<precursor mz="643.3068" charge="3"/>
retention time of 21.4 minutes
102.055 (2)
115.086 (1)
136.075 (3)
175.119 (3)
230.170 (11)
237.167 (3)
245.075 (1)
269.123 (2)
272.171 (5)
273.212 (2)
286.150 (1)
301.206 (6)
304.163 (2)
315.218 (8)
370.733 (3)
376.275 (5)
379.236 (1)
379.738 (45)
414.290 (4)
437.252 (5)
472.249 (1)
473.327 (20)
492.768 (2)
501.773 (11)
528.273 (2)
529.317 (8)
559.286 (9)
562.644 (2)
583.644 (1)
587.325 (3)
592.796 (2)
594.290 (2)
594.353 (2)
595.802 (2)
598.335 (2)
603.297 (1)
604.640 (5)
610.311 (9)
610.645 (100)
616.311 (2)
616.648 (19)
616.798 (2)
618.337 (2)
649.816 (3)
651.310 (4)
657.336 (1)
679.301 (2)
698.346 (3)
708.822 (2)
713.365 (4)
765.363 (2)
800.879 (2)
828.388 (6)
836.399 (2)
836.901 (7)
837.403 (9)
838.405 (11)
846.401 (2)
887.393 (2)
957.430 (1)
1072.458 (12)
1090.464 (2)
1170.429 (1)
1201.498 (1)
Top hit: (+229.16)-ALDS(+79.97)DDEDERPK(+229.16) (prob. 99%)
PTMs: a TMT 6/10/11-plex tag on the N-terminus, phosphorylation on S4 and a TMT 6/10/11-plex tag on K12 | Molecular formula: C71[13C]8H129N18[15N]2O33P | Precursor error: +0.4 ppm | Matched intensity: 71% | Cleavages seen: 11 of 11 | Protein match: Protein IWS1 homolog isoform X1 (iws1, A0A8M1RRH3) | Stretches of unproven order: none
Fragment annotation:
102.055 (2) [imm. E]
115.086 (1) [?]
136.075 (3) [?]
175.119 (3) [?]
230.170 (11) [tag ion]
237.167 (3) [y2^2]
245.075 (1) [internal DE]
269.123 (2) [?]
272.171 (5) [?]
273.212 (2) [a1]
286.150 (1) [internal ER]
301.206 (6) [b1]
304.163 (2) [?]
315.218 (8) [y3^2]
370.733 (3) [y4-H2O^2]
376.275 (5) [y1]
379.236 (1) [?]
379.738 (45) [y4^2]
414.290 (4) [b2]
437.252 (5) [y5^2]
472.249 (1) [?]
473.327 (20) [y2]
492.768 (2) [y6-H2O^2]
501.773 (11) [y6^2]
528.273 (2) [?]
529.317 (8) [b3]
559.286 (9) [y7^2]
562.644 (2) [?]
583.644 (1) [?]
587.325 (3) [?]
592.796 (2) [?]
594.290 (2) [?]
594.353 (2) [?]
595.802 (2) [?]
598.335 (2) [b4-H3PO4]
603.297 (1) [?]
604.640 (5) [?]
610.311 (9) [?]
610.645 (100) [prec-H3PO4^3]
616.311 (2) [?]
616.648 (19) [?]
616.798 (2) [y8^2]
618.337 (2) [?]
649.816 (3) [?]
651.310 (4) [y9-H3PO4^2]
657.336 (1) [?]
679.301 (2) [b10-H3PO4^2]
698.346 (3) [?]
708.822 (2) [y10-H3PO4^2]
713.365 (4) [b5-H3PO4]
765.363 (2) [y11-H3PO4^2]
800.879 (2) [?]
828.388 (6) [b6-H3PO4]
836.399 (2) [?]
836.901 (7) [?]
837.403 (9) [?]
838.405 (11) [?]
846.401 (2) [?]
887.393 (2) [?]
957.430 (1) [b7-H3PO4]
1072.458 (12) [b8-H3PO4]
1090.464 (2) [?]
1170.429 (1) [b8]
1201.498 (1) [b9-H3PO4]

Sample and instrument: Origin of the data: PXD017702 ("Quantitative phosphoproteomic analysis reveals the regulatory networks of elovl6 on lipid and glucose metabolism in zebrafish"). The biological material was derived from Danio rerio. The sample: material: liver; extract: IMAC phosphopeptide enrichment; tmt mix: wild type and elovl6 knockout livers. Proteolysis: trypsin. Data were collected with HCD fragmentation on Q Exactive Plus.